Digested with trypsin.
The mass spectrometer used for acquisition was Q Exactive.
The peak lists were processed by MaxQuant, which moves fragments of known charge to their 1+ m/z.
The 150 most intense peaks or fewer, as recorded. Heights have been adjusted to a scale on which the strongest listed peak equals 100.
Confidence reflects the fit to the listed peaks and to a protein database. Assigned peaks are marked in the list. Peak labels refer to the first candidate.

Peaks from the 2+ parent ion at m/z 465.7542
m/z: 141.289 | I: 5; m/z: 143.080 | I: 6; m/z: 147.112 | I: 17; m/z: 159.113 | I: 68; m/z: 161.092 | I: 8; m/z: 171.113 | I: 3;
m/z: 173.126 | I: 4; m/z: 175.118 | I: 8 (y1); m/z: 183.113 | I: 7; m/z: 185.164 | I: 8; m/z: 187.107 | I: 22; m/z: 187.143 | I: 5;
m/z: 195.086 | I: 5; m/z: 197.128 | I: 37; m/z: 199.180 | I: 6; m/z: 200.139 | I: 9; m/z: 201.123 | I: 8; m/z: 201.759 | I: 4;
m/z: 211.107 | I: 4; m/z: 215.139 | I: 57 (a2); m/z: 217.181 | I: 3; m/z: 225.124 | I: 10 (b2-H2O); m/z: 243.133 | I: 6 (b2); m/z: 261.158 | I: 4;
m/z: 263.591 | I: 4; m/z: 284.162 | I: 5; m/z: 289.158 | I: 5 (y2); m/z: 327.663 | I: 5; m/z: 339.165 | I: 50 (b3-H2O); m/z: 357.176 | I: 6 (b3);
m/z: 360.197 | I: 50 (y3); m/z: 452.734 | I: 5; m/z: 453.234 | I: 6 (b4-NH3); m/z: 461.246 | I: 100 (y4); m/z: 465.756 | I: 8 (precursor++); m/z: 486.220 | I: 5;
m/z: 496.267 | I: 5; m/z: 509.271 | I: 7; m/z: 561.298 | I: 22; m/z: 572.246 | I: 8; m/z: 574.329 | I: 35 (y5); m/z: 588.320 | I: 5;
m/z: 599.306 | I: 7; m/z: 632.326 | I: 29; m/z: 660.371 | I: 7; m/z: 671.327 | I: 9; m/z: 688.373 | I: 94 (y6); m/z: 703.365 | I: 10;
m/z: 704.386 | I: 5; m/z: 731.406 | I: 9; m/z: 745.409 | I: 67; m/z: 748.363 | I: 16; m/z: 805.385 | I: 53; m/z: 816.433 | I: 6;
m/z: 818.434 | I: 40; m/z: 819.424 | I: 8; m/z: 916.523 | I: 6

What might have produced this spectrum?
ELNLTANR
Probability correct: 99%

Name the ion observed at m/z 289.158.
You are looking at y2 at m/z 289.158, which corresponds to the last 2 residues (NR), charge 1+.